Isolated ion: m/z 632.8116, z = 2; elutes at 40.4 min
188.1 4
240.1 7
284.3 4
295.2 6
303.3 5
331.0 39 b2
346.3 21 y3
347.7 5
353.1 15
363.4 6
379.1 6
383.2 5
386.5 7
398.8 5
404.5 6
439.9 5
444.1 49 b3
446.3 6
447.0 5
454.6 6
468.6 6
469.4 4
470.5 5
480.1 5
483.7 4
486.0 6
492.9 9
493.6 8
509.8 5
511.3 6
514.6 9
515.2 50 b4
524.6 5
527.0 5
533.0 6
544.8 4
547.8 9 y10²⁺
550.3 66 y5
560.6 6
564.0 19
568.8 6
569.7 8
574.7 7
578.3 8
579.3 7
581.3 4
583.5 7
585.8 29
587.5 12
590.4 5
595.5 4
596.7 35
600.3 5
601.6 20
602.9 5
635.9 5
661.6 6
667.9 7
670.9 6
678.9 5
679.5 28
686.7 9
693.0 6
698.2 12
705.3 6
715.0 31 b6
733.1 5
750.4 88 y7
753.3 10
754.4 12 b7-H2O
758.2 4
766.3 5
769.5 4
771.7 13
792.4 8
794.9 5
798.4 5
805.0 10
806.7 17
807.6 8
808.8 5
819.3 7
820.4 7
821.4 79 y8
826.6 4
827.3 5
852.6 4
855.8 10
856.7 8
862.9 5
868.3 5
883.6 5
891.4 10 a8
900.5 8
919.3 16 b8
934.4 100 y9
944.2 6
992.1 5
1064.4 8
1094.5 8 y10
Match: [Carbamidomethyl]-LC[Carbamidomethyl]LAAEGFGNR
Probability correct: 0.90
Could also be: none found
Matched intensity: 47%
Precursor neutral mass: 1263.609 Da
Residues the ladder does not order: A5-E6, G7-F8, G9-R11

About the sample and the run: Organism(s): Mus musculus. Proteolysis was carried out with trypsin. How were the spectra acquired? On LTQ Orbitrap Discovery, using CID. Fragments were measured at unit resolution, so match them within 0.5 m/z.